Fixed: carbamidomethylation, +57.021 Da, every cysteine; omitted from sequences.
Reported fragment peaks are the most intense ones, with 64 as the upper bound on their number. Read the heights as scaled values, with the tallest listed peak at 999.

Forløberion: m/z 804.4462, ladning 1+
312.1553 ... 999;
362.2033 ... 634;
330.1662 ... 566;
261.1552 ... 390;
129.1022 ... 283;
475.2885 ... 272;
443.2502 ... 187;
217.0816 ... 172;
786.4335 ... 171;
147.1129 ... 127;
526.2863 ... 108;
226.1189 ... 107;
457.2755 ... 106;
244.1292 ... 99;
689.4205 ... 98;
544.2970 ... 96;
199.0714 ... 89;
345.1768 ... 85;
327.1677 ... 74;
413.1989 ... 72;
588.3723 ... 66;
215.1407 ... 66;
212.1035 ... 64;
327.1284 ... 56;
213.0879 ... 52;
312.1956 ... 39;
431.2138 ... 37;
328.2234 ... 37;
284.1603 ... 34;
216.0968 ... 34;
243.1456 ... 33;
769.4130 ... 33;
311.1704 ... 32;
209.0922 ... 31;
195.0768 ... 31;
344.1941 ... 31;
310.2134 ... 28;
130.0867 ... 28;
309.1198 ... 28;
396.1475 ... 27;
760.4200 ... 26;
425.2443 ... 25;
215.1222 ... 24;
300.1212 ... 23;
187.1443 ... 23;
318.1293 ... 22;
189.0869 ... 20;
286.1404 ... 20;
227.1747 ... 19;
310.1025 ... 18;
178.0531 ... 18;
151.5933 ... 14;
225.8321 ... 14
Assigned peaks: 147.11 y(1); 261.16 y(2); 362.20 y(3); 475.29 y(4); 588.37 y(5); 689.42 y(6); 217.08 b(2); 330.17 b(3); 443.25 b(4); 544.30 b(5); 129.10 y(1)-18; 243.15 y(2)-18; 344.19 y(3)-18; 457.28 y(4)-18; 425.24 b(4)-18; 526.29 b(5)-18; 189.09 a(2); 786.43 p-18; 187.14 int(TL-28); 215.14 int(TL); 216.10 int(TN); 227.17 int(LL); 310.21 int(TLL-18); 328.22 int(TLL)
Candidate sequences:
- DTLLTNK, confident
PTMs: none | Theoretical neutral mass: 803.4389 Da | Mass error: +0.1 ppm | Intensity explained: 62% | Bonds covered: 6 of 6 | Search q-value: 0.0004 | Source protein: Glutamyl endopeptidase (sspA, P0C1U8) | Protein positions: 112-118 | Neutral mass: 803.439 Da | Residues the ladder does not order: none

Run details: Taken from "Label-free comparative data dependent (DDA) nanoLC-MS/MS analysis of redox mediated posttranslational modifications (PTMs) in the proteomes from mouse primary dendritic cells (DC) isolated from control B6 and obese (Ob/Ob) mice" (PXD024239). This sample is of Mus musculus origin. Cleaved with trypsin. MS used: Q Exactive HF.